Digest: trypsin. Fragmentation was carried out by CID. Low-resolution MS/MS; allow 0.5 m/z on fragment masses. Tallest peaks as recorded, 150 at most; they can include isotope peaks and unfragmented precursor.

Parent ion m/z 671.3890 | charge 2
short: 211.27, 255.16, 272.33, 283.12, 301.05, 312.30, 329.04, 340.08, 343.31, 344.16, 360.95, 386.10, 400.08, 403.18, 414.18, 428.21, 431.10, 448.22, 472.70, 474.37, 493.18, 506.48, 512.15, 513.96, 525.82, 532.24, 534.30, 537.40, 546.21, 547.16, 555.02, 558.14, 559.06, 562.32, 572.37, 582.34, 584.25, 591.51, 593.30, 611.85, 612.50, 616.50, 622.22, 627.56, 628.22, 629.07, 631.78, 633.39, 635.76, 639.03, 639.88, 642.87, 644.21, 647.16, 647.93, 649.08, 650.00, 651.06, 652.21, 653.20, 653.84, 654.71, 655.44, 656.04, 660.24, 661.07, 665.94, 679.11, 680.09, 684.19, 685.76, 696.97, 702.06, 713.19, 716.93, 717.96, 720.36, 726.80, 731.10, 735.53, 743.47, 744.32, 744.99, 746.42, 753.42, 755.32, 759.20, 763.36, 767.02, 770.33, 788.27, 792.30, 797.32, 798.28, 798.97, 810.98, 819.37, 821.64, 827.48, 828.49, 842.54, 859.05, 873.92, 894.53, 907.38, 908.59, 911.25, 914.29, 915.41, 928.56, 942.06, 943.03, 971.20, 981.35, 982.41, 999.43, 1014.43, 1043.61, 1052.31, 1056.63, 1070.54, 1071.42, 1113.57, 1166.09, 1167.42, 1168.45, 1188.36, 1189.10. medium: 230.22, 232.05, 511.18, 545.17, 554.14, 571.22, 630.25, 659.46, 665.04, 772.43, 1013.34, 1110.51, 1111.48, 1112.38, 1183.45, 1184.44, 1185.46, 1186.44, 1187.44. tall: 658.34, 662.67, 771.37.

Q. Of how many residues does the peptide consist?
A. A total of 11 residues.

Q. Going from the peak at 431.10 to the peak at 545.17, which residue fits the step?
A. A difference of 114.07 is observed; it matches asparagine (N), residue mass 114.04.

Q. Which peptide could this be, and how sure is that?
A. (tmt)-GGSNLIPLEGR (high)

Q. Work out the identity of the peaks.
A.
y2 232.05
a3 403.18
b3 431.10
b4 545.17
b4 13C 546.21
y5-NH3 554.14
y5-NH3 13C 555.02
y5 571.22
y5 13C 572.37
a5 630.25
b5 658.34
b5 13C 659.46
parent-H2O++ 662.67
y6 684.19
b6 771.37
b6 13C 772.43
b9 1110.51
b9 13C 1111.48

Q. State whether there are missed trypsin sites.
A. No, none.

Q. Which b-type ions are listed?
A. b3, b4, b5, b6 and b9.

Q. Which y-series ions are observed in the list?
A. y2, y5 and y6.